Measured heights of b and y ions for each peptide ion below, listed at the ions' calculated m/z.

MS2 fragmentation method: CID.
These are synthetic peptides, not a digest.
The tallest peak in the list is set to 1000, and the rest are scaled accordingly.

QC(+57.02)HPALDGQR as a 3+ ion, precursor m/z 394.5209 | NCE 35
152.092; 2 "y2++"
175.119; 34 "y1"
180.603; 17 "y3++"
238.117; 87 "y4++"
262.108; 15 "b4++"
289.096; 392 "b2"
294.659; 69 "y5++"
297.626; 212 "b5++"
303.178; 20 "y2"
330.177; 14 "y6++"
354.168; 94 "b6++"
360.199; 294 "y3"
378.704; 1000 "y7++"
411.682; 44 "b7++"
426.155; 167 "b3"
440.193; 7 "b8++"
447.233; 39 "y8++"
475.226; 605 "y4"
504.222; 24 "b9++"
523.208; 8 "b4"
527.248; 40 "y9++"
588.310; 387 "y5"
594.245; 41 "b5"
659.347; 10 "y6"
707.329; 3 "b6"
756.400; 7 "y7"
879.378; 1 "b8"
893.459; 1 "y8"

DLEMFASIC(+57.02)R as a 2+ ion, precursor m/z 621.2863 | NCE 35
175.119; 19 "y1"
229.118; 151 "b2"
335.150; 446 "y2"
358.161; 405 "b3"
377.189; 17 "y6++"
442.710; 19 "y7++"
448.234; 365 "y3"
489.201; 378 "b4"
507.231; 249 "y8++"
535.266; 1000 "y4"
563.773; 56 "y9++"
606.303; 901 "y5"
636.270; 442 "b5"
707.307; 833 "b6"
753.371; 843 "y6"
794.339; 268 "b7"
884.412; 594 "y7"
907.423; 149 "b8"
1013.454; 264 "y8"
1067.454; 138 "b9"

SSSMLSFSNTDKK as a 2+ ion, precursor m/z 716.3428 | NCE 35
262.103; 37 "b3"
275.208; 117 "y2"
390.235; 20 "y3"
393.144; 44 "b4"
420.217; 11 "y7++"
463.733; 21 "y8++"
491.282; 45 "y4"
506.228; 76 "b5"
520.275; 77 "y9++"
585.795; 164 "y10++"
593.260; 30 "b6"
605.325; 75 "y5"
629.311; 281 "y11++"
643.290; 18 "b12++"
672.827; 77 "y12++"
692.357; 392 "y6"
740.328; 122 "b7"
827.360; 20 "b8"
839.426; 348 "y7"
926.458; 1000 "y8"
941.403; 19 "b9"
1039.542; 387 "y9"
1042.451; 20 "b10"
1157.478; 167 "b11"
1170.582; 71 "y10"
1257.614; 43 "y11"
1285.573; 81 "b12"
1344.646; 1 "y12"

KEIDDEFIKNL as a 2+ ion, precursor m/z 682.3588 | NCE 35
246.145; 25 "y2"
258.145; 23 "b2"
301.145; 2 "b5++"
371.229; 38 "b3"
374.240; 36 "y3"
382.221; 4 "y6++"
439.201; 23 "b7++"
439.735; 23 "y7++"
486.256; 47 "b4"
487.324; 28 "y4"
497.248; 6 "y8++"
601.283; 97 "b5"
616.812; 1000 "b10++"
618.311; 162 "y10++"
634.392; 47 "y5"
730.325; 51 "b6"
763.435; 90 "y6"
877.394; 101 "b7"
878.462; 38 "y7"
990.478; 163 "b8"
993.489; 42 "y8"
1106.573; 14 "y9"
1118.573; 135 "b9"
1232.616; 12 "b10"
1235.615; 94 "y10"

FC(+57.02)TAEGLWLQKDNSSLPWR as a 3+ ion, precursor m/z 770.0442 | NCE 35
229.629; 1 "y3++"
286.171; 1 "y4++"
308.106; 59 "b2"
329.687; 1 "y5++"
361.198; 3 "y2"
373.203; 5 "y6++"
409.154; 27 "b3"
430.225; 3 "y7++"
458.251; 106 "y3"
480.191; 6 "b4"
551.786; 59 "y9++"
571.335; 34 "y4"
609.234; 21 "b5"
615.815; 52 "y10++"
658.367; 66 "y5"
666.255; 8 "b6"
667.832; 7 "b11++"
672.357; 85 "y11++"
725.345; 43 "b12++"
745.399; 70 "y6"
779.339; 8 "b7"
782.367; 11 "b13++"
821.939; 39 "y13++"
825.883; 33 "b14++"
850.449; 215 "y14++"
859.442; 41 "y7"
869.399; 14 "b15++"
914.971; 169 "y15++"
925.941; 37 "b16++"
950.489; 234 "y16++"
965.419; 20 "b8"
974.467; 41 "b17++"
974.469; 41 "y8"
1001.013; 1000 "y17++"
1067.507; 5 "b18++"
1078.503; 14 "b9"
1081.028; 69 "y18++"
1102.564; 12 "y9"
1206.561; 16 "b10"
1230.623; 6 "y10"
1334.656; 3 "b11"
1343.707; 1 "y11"
1449.683; 1 "b12"
1529.786; 1 "y12"
1563.726; 1 "b13"
1828.934; 1 "y15"

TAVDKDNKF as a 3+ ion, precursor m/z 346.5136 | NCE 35
166.086; 10 "y1"
173.092; 111 "b2"
204.616; 1 "y3++"
258.145; 1 "b5++"
262.129; 2 "y4++"
272.160; 5 "b3"
294.181; 1 "y2"
315.658; 7 "b6++"
326.177; 23 "y5++"
383.690; 46 "y6++"
387.187; 2 "b4"
408.224; 13 "y3"
433.224; 1000 "y7++"
436.727; 3 "b8++"
468.743; 147 "y8++"
515.282; 1 "b5"
523.251; 5 "y4"
630.309; 1 "b6"
651.346; 4 "y5"
766.373; 2 "y6"

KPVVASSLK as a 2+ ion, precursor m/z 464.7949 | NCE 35
147.113; 64 "y1"
226.155; 93 "b2"
248.168; 11 "b5++"
253.153; 3 "y5++"
260.197; 50 "y2"
302.687; 7 "y6++"
325.223; 41 "b3"
335.200; 7 "b7++"
347.229; 24 "y3"
352.221; 70 "y7++"
391.742; 17 "b8++"
400.747; 475 "y8++"
424.292; 46 "b4"
434.261; 80 "y4"
495.329; 20 "b5"
505.298; 115 "y5"
582.361; 35 "b6"
604.366; 217 "y6"
669.393; 60 "b7"
703.435; 250 "y7"
782.477; 257 "b8"
800.488; 1000 "y8"

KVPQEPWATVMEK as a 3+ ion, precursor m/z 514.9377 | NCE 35
147.113; 15 "y1"
204.102; 8 "y3++"
227.145; 100 "b4++"
228.171; 261 "b2"
276.155; 42 "y2"
291.666; 92 "b5++"
304.160; 82 "y5++"
325.223; 57 "b3"
339.678; 111 "y6++"
340.192; 119 "b6++"
407.196; 201 "y3"
432.718; 75 "y7++"
433.232; 330 "b7++"
453.282; 130 "b4"
468.751; 434 "b8++"
481.244; 838 "y8++"
506.264; 1000 "y4"
519.274; 7 "b9++"
545.766; 66 "y9++"
568.809; 83 "b10++"
582.325; 477 "b5"
607.312; 277 "y5"
634.329; 154 "b11++"
658.321; 818 "y11++"
678.349; 342 "y6"
679.377; 389 "b6"
864.428; 48 "y7"
865.457; 90 "b7"
936.494; 28 "b8"
961.481; 57 "y8"
1037.542; 2 "b9"
1090.524; 8 "y9"

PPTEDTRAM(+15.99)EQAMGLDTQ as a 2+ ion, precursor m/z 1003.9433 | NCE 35
296.160; 7 "b3"
363.151; 23 "y3"
425.203; 32 "b4"
476.235; 25 "y4"
508.229; 18 "b9++"
533.257; 58 "y5"
540.230; 344 "b5"
572.751; 36 "b10++"
636.780; 34 "b11++"
641.278; 39 "b6"
664.297; 76 "y6"
672.298; 48 "b12++"
734.332; 28 "y13++"
735.334; 65 "y7"
737.819; 101 "b13++"
766.329; 45 "b14++"
797.379; 89 "b7"
822.871; 102 "b15++"
856.367; 52 "y15++"
863.393; 54 "y8"
868.416; 90 "b8"
880.385; 1000 "b16++"
906.891; 17 "y16++"
955.417; 54 "y17++"
992.435; 41 "y9"
1015.451; 14 "b9"
1139.471; 12 "y10"
1144.494; 65 "b10"
1210.508; 18 "y11"
1272.552; 79 "b11"
1343.590; 92 "b12"
1366.609; 14 "y12"
1467.657; 290 "y13"
1474.630; 109 "b13"
1531.652; 13 "b14"
1582.684; 34 "y14"
1644.736; 16 "b15"
1711.726; 16 "y15"
1759.763; 20 "b16"
1812.774; 2 "y16"
1860.810; 6 "b17"

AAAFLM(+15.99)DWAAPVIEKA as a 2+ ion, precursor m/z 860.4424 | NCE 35
347.193; 81 "y3"
361.187; 18 "b4"
460.277; 160 "y4"
474.271; 40 "b5"
550.293; 7 "y10++"
559.345; 12 "y5"
621.307; 48 "b6"
623.810; 13 "y11++"
656.398; 1000 "y6"
680.352; 44 "y12++"
727.435; 479 "y7"
736.333; 59 "b7"
753.887; 133 "y13++"
789.405; 115 "y14++"
798.472; 238 "y8"
815.919; 48 "b15++"
824.924; 14 "y15++"
922.413; 173 "b8"
984.551; 118 "y9"
993.450; 380 "b9"
1064.487; 687 "b10"
1099.578; 176 "y10"
1161.540; 11 "b11"
1246.614; 187 "y11"
1260.608; 211 "b12"
1359.698; 95 "y12"
1373.692; 179 "b13"
1502.735; 110 "b14"
1506.766; 9 "y13"
1577.803; 1 "y14"